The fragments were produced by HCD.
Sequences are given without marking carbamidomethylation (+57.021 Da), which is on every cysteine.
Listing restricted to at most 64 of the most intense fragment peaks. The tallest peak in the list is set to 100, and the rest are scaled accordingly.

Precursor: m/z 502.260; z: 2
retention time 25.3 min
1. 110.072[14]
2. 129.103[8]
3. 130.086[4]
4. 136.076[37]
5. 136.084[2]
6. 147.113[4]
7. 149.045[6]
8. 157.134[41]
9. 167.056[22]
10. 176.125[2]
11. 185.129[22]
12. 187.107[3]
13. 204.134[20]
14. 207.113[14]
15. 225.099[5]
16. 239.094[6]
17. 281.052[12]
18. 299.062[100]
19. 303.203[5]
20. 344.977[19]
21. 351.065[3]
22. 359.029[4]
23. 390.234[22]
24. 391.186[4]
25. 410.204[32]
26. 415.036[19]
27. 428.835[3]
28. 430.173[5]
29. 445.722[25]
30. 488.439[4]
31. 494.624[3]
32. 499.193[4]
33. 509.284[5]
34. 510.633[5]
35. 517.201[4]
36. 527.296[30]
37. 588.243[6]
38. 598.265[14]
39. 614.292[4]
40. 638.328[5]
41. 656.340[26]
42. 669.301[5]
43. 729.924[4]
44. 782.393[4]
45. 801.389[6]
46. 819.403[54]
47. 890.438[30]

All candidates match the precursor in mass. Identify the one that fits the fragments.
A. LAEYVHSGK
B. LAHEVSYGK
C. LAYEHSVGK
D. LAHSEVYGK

C (LAYEHSVGK). The counts of b and y ions that match are 8 for A, 7 for B, 12 for C and 7 for D.

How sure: highly likely, 90%
Peak identities:
imm. H 110.072
y1-H2O+ 129.103
y1-NH3+ 130.086
imm. Y 136.076
y1+ 147.113
a2+ 157.134
b2+ 185.129
y2-NH3+ 187.107
y2+ 204.134
internal-HS 225.099
y3+ 303.203
y4+ 390.234
y7++ 410.204
internal-YEH 430.173
y8++ 445.722
y5-H2O+ 509.284
internal-YEHS 517.201
y5+ 527.296
b5+ 614.292
y6-H2O+ 638.328
y6+ 656.340
y7-H2O+ 801.389
y7+ 819.403
y8+ 890.438